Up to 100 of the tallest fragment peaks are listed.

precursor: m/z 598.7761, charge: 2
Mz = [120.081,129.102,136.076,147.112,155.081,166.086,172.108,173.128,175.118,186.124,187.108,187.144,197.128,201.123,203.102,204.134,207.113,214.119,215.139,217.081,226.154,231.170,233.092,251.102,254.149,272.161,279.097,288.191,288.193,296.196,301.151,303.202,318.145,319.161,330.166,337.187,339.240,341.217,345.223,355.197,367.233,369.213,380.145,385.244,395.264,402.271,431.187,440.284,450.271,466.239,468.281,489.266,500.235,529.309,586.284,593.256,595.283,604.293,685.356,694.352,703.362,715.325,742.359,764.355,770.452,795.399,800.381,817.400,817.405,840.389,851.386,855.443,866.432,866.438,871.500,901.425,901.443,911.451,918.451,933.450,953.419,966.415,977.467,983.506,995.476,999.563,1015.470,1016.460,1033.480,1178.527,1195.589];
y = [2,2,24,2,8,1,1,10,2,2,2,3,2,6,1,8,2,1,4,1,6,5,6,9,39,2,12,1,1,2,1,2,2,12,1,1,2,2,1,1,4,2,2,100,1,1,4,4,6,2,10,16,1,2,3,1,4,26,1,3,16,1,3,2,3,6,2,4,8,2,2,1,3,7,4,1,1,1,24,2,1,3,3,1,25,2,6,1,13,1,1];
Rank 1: YDTNVDGLN(+0.98)GK (99%)
Mass error: +1.6 ppm
Matched intensity: 36%
Cleavages seen: 9 of 10
Annotation:
* 129.102 = y1-H2O
* 136.076 = immonium Y
* 147.112 = y1
* 186.124 = y2-H2O
* 187.108 = y2-NH3
* 204.134 = y2
* 251.102 = a2
* 279.097 = b2
* 301.151 = y3-H2O
* 319.161 = y3
* 380.145 = b3
* 489.266 = y5
* 586.284 = y6-H2O
* 593.256 = b5
* 604.293 = y6
* 685.356 = y7-H2O
* 703.362 = y7
* 800.381 = y8-NH3
* 817.405 = y8
* 901.425 = y9-NH3
* 918.451 = y9
* 1015.470 = y10-H2O
* 1016.460 = y10-NH3
* 1033.480 = y10

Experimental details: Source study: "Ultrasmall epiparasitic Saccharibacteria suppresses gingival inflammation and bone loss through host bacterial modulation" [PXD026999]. The material is from Schaalia odontolytica. Experimental condition: material: cell wall; medium: brain heart infusion (BHI) broth; time: 24 h growth; extract: mutanolysin-released cell wall proteins. Digestion: trypsin. Measurements were performed with Orbitrap Fusion as the instrument.